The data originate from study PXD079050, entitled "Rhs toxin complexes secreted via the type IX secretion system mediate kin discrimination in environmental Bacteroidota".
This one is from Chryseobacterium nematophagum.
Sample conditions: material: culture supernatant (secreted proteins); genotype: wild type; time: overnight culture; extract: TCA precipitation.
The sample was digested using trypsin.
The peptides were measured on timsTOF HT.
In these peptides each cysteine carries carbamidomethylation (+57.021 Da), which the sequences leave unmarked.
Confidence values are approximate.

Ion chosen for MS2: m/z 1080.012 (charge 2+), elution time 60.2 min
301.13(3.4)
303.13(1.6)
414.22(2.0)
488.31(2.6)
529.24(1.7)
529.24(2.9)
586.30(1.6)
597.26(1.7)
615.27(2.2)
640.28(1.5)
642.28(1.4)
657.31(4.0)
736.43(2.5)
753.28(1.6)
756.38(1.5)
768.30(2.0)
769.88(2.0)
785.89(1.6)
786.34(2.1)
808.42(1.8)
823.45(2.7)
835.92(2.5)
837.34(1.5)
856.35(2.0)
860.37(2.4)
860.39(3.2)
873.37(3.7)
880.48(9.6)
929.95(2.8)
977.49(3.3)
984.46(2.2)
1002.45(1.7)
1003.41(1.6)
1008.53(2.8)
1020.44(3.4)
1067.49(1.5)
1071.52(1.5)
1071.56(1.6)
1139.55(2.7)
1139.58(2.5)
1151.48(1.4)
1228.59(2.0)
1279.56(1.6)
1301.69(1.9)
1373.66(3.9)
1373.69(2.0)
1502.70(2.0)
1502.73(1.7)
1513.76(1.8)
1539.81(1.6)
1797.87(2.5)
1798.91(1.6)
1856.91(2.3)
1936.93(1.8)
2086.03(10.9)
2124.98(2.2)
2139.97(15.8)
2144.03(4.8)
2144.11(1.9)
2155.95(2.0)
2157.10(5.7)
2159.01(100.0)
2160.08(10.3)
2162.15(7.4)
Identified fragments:
y4: 488.31
y6 +TF: 736.43
y7 +S: 823.45
y8 +G: 880.48
y9 +Q: 1008.53
y10 +M: 1139.58
y12 +SF: 1373.66
y13 +E: 1502.73
y16(2+) +LDQ: 929.95
b2 +WN: 301.13
b3 +L: 414.22
b4 +D: 529.24
b5 +Q: 657.31
b6 +E: 786.34
b7 +S: 873.37
b8 +F: 1020.44
b9 +M: 1151.48
b10 +Q: 1279.56
b5-NH3: 640.28
b7-NH3: 856.35
b8-H2O: 1002.45
b8-NH3: 1003.41
precursor: 2159.01
Candidates:
1) WNLDQESFMQGSTFDLLK	high
PTMs: none
Chemical formula: C97H143N23O31S
Monoisotopic mass: 2158.0041 Da
Matched intensity: 57%
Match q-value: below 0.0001
Order taken from the database: W1-N2, T13-F14, D15-K18